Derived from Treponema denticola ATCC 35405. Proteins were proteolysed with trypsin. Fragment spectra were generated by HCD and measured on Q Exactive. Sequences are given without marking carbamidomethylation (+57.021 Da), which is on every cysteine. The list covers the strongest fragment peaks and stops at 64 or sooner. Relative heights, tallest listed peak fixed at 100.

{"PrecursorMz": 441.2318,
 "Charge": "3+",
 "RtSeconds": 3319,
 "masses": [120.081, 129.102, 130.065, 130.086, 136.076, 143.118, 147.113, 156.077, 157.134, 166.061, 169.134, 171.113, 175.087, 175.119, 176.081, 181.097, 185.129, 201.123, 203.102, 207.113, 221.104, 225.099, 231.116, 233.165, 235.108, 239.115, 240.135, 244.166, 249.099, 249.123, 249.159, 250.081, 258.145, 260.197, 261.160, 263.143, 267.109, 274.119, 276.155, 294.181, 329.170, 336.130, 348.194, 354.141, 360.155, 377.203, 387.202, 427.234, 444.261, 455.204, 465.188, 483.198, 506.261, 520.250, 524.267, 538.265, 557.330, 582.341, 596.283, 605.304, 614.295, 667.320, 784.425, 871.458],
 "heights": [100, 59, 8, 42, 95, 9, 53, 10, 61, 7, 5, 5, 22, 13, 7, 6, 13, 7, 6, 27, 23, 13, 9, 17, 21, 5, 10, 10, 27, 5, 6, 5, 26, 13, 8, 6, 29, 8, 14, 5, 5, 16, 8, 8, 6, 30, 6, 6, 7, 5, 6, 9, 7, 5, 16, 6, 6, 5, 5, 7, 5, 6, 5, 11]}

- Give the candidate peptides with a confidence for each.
  AIEHSFLFTEK
Probability: 0.99

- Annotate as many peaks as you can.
  y1 (147.113), y2 (276.155), y3 (377.203), y4 (524.267), y6 (784.425), y7 (871.458), b2 (185.129), b5 (538.265), y1-H2O (129.102), y1-NH3 (130.086), y2-H2O (258.145), y4-H2O (506.261), b5-H2O (520.250), b6-H2O (667.320), a2 (157.134), SF-CO internal (207.113), HS internal (225.099), FL-CO internal (233.165), SF internal (235.108), EH-CO internal (239.115), EH-H2O internal (249.099), FT internal (249.123), FL internal (261.160), EH internal (267.109), EHS-H2O internal (336.130), SFL internal (348.194), EHS internal (354.141), immonium F (120.081)